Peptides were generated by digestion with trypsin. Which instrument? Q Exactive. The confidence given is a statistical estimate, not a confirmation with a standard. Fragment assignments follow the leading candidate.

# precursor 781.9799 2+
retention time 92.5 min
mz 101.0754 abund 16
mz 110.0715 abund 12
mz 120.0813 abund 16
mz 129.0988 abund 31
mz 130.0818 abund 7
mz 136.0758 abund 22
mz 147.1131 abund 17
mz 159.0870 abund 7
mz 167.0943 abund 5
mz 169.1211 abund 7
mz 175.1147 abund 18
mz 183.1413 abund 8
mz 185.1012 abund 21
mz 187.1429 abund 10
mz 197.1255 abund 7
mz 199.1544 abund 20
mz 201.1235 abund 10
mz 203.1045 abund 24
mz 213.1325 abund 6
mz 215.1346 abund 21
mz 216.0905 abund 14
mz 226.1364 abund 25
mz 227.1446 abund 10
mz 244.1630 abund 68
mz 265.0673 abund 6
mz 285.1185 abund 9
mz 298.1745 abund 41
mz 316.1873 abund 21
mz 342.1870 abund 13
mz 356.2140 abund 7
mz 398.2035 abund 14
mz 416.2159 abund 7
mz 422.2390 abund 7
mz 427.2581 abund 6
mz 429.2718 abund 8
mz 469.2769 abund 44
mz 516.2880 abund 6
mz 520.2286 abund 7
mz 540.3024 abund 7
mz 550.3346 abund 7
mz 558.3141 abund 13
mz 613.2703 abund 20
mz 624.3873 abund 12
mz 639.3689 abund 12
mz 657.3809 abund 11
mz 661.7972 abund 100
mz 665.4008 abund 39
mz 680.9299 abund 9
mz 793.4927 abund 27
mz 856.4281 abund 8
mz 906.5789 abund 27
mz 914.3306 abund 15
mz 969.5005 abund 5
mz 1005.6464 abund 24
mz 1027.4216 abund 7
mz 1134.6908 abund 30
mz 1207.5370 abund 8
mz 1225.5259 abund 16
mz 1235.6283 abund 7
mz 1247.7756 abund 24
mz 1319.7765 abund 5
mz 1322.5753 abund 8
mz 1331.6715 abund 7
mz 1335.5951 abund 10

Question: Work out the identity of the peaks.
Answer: y1 at 147.1131, b2 at 203.1045, y2 at 244.1630, b3-18 at 298.1745, b3 at 316.1873, int PVPQ at 422.2390, b4 at 429.2718, y4 at 469.2769, b5-18 at 540.3024, b5 at 558.3141, y11^2+ at 624.3873, b6-18 at 639.3689, b6 at 657.3809, y6 at 665.4008, y12^2+ at 680.9299, y7 at 793.4927, y8 at 906.5789, y9 at 1005.6464, y10 at 1134.6908, y11 at 1247.7756

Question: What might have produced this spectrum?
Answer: TTILEVIKPVPQPK
Confidence: 0.99
Runners-up: none

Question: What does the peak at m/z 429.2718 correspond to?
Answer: The identity of the m/z 429.2718 peak is b4: the first 4 residues (TTIL), charge 1+.

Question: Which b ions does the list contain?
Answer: b2, b3, b4, b5 and b6.

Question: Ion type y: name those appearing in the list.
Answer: y1, y2, y4, y6, y7, y8, y9, y10, y11 and y12.

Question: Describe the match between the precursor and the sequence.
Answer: The expected m/z is 781.9794, making the error +0.6 ppm.